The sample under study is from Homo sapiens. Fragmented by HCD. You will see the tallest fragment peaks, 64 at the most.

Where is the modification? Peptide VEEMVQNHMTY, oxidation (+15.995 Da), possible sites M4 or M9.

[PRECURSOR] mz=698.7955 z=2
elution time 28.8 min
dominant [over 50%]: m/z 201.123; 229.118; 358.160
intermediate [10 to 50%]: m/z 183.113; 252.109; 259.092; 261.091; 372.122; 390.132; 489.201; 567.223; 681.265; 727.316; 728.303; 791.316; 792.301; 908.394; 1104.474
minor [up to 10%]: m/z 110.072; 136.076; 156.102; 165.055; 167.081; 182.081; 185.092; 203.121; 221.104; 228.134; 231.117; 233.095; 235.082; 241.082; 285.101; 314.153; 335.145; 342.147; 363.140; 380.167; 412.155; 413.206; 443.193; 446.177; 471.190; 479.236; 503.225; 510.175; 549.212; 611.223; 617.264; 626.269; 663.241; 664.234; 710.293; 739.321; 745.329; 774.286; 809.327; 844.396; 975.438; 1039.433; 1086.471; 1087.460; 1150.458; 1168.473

The modification resides on M9; written in full, VEEMVQNHM[Oxidation]TY. ion(s): b_4 at 489.201, y_4 at 567.223 and y_7 at 908.394 | fits: M9 | does not fit: M4.

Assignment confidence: very high
Labelled peaks: 182.081 y_1; 567.223 y_4; 681.265 y_5; 809.327 y_6; 908.394 y_7; 1039.433 y_8; 1168.473 y_9; 229.118 b_2; 358.160 b_3; 489.201 b_4; 412.155 y_3-H2O; 503.225 y_4-CH4SO; 549.212 y_4-H2O; 617.264 y_5-CH4SO; 664.234 y_5-NH3; 745.329 y_6-CH4SO; 791.316 y_6-H2O; 792.301 y_6-NH3; 844.396 y_7-CH4SO; 975.438 y_8-CH4SO; 1104.474 y_9-CH4SO; 1150.458 y_9-H2O; 471.190 b_4-H2O; 201.123 a_2; 203.121 internal-MV-CO; 228.134 internal-VQ; 231.117 internal-MV; 233.095 internal-EM-CO; 241.082 internal-EE-H2O; 252.109 internal-NH; 259.092 internal-EE; 261.091 internal-EM; 285.101 internal-HM[Oxidation]; 372.122 internal-EEM-H2O; 380.167 internal-QNH; 390.132 internal-EEM; 479.236 internal-VQNH; 110.072 immonium H; 136.076 immonium Y